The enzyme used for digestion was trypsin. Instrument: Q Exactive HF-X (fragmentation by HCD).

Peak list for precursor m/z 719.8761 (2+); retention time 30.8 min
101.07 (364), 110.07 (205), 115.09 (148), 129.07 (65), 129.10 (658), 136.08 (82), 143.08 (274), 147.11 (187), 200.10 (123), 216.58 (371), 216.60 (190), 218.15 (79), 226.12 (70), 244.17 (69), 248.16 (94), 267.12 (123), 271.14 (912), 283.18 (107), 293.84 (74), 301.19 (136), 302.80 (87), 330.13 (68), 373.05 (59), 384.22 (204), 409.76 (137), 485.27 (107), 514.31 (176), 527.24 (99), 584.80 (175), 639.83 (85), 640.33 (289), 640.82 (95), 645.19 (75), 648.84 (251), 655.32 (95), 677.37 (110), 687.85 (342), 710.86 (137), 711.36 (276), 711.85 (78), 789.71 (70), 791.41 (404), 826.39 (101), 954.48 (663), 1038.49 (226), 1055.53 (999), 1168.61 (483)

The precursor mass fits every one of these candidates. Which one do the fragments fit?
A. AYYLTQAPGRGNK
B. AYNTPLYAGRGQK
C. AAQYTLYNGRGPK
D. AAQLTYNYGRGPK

(D)
Matched b and y ions: 1 for A, 1 for B, 10 for C and 15 for D.

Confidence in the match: 0.99
Identified fragments:
imm. Q	101.07
a2	115.09
y1-H2O	129.10
imm. Y	136.08
b2	143.08
y1	147.11
int. AQ	200.10
y2	244.17
b3	271.14
y3-H2O	283.18
y3	301.19
b4	384.22
b5	485.27
y5	514.31
y10++	584.80
y11-H2O++	639.83
y11-NH3++	640.33
y11++	648.84
y6	677.37
parent-NH3++	711.36
y7	791.41
y8	954.48
y9-NH3	1038.49
y9	1055.53
y10	1168.61